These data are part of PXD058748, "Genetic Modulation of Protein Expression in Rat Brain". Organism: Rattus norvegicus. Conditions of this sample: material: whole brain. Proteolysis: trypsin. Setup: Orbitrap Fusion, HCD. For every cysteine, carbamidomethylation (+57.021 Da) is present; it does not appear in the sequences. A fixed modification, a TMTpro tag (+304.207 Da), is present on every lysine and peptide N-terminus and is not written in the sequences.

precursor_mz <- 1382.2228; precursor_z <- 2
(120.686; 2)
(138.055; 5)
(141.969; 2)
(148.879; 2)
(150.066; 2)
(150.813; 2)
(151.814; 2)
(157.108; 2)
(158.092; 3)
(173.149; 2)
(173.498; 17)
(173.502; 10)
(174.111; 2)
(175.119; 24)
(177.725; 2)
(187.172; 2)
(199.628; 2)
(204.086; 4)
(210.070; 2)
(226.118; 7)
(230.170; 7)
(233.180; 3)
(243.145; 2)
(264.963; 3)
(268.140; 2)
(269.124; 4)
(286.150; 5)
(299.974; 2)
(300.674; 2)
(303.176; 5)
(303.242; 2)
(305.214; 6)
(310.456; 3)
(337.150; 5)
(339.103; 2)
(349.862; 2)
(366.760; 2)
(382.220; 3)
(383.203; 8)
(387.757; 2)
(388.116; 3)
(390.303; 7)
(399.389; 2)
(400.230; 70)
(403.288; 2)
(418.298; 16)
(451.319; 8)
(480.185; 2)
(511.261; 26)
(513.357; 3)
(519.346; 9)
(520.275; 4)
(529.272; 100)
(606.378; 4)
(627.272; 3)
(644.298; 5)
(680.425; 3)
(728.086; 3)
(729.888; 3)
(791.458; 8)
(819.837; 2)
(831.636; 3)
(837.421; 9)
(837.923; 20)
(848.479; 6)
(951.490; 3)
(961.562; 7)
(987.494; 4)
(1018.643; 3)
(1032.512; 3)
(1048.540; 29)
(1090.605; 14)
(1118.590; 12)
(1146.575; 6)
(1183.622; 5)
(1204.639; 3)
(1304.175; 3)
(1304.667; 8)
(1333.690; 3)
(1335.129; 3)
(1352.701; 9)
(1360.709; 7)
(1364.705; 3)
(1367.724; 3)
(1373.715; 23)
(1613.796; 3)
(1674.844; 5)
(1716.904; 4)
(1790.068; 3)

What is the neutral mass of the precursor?
Mass (neutral) 2762.431 Da, computed as (m/z − 1.00728) × 2.

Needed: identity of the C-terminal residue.
R (arginine).

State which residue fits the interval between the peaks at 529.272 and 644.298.
Observed difference: 115.026. Matching residue: aspartate (D). Residue mass: 115.027.

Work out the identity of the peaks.
y1 +R 175.12, y2 +Q 303.18, y3 +P 400.23, y4 +E 529.27, y5 +D 644.30, y8 +PPL 951.49, y9 +P 1048.54, y10 +R 1204.64, y11 +E 1333.69, y14^2 +GPW 837.42, b1 +L 418.30, b2 +T 519.35, b3 +S 606.38, b5 +GQ 791.46, b6 +G 848.48, b7 +L 961.56, b8 +E 1090.61, y1-H2O 157.11, y1-NH3 158.09, y2-NH3 286.15, y3-H2O 382.22, y3-NH3 383.20, y4-H2O 511.26, y5-NH3 627.27, a1 390.30, prec-NH3^2 1373.72, internal PQ 226.12, internal PPPLD 520.28, whole tag 305.21

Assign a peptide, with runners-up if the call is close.
LTSGQGLEGPWERPPPLDEPQR (prob. 99%)